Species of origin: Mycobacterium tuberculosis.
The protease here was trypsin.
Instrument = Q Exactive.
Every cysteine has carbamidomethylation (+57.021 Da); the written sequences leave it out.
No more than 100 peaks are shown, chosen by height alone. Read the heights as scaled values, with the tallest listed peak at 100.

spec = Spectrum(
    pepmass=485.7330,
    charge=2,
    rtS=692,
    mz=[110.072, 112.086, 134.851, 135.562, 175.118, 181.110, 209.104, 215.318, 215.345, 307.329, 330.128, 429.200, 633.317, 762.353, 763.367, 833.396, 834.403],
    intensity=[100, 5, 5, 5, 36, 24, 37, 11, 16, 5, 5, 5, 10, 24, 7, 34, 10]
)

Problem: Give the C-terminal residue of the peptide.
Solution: Arginine, symbol R.

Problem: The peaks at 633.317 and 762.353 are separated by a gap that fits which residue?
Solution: Spacing 129.036 -> glutamate (E), residue mass 129.043.

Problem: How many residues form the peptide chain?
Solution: Its length is 8 residues.

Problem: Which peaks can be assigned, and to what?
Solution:
175.118 → y1+
633.317 → y5+
762.353 → y6+
833.396 → y7+
209.104 → b2+
181.110 → a2+
330.128 → AEE internal
110.072 → immonium H
112.086 → immonium R-NH3
834.403 → y7+ isotope

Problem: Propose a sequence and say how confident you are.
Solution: {"HAEEITDR": 0.99}

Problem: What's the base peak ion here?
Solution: The m/z 110.072 peak is immonium H, meaning the immonium ion of histidine.